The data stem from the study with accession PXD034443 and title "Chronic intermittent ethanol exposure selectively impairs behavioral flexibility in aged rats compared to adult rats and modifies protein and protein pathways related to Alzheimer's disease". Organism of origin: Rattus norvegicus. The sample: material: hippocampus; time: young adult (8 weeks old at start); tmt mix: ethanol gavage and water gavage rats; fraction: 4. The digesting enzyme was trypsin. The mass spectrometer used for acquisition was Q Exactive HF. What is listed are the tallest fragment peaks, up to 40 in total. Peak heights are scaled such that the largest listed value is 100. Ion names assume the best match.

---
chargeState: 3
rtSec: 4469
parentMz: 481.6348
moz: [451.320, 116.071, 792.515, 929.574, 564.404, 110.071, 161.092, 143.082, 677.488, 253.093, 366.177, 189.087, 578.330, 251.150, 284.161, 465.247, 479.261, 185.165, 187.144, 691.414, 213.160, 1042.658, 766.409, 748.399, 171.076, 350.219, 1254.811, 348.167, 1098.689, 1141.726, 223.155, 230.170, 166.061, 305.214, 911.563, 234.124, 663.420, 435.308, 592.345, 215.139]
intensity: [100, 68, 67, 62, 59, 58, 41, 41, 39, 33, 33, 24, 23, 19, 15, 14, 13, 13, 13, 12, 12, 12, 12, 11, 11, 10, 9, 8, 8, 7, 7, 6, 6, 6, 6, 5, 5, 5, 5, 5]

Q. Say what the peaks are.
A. 451.32 = y(1)+; 564.40 = y(2)+; 677.49 = y(3)+; 792.52 = y(4)+; 929.57 = y(5)+; 1042.66 = y(6)+; 1141.73 = y(7)+; 1254.81 = y(8)+; 189.09 = b(2)+; 766.41 = b(7)+; 911.56 = y(5)-H2O+; 171.08 = b(2)-H2O+; 284.16 = b(3)-H2O+; 748.40 = b(7)-H2O+; 161.09 = a(2)+; 185.17 = internal LV-CO; 187.14 = internal TL-CO; 213.16 = internal LV; 215.14 = internal TL; 223.16 = internal LH-CO; 251.15 = internal LH; 253.09 = internal HD; 350.22 = internal VLH; 366.18 = internal LHD; 465.25 = internal VLHD; 479.26 = internal LHDL; 110.07 = immonium H; 305.21 = tag ion

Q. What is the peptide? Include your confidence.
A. STLVLHDLLK(tmtpro) (prob. 0.99)

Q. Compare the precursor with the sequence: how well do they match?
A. Error -0.2 ppm vs. calculated m/z 481.6349.